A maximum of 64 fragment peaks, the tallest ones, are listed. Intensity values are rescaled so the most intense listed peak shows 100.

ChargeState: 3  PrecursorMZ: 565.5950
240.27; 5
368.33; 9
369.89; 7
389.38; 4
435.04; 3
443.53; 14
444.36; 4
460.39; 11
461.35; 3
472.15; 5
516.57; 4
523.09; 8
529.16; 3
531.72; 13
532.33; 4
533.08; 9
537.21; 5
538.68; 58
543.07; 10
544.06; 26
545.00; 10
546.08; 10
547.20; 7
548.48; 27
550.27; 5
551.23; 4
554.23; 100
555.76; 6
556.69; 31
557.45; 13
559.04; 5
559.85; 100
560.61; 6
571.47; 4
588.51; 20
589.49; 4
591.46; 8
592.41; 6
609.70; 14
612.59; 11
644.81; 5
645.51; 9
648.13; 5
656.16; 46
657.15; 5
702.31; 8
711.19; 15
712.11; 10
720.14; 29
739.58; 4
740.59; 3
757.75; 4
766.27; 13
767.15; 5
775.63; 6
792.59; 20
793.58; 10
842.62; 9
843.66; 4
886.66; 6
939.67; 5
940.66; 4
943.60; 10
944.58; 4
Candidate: QQQSHFM(ox)GFQANQK
Assignment confidence: 99%
Runners-up: none
Modified residues: oxidation on M7 | Molecular formula: C72H107N23O23S | Intensity explained: 54% | Bond coverage: 9 of 13 | Observed mass: 1693.763 Da
Annotated peaks: y3 (389.38); y4 (460.39); y5 (588.51); y7 (792.59); y8 (939.67); y9++ (544.06); y10++ (612.59); y11++ (656.16); y12++ (720.14); b9++ (554.23); y5-NH3 (571.47); b2-NH3 (240.27); b5-H2O (591.46); b13-H2O++ (766.27); b3-NH3 or y6++ (368.33); b12++ or y12-H2O++ (711.19); p-H2O+++ (559.85); y4 isotope (461.35); y5 isotope (589.49); y7 isotope (793.58); y8 isotope (940.66)

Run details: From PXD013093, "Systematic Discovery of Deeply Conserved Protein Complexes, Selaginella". Species sampled: Selaginella moellendorffii. The proteins were cleaved with trypsin. The mass spectrometer used for acquisition was Orbitrap Fusion Lumos. Low-resolution MS/MS; allow 0.5 m/z on fragment masses.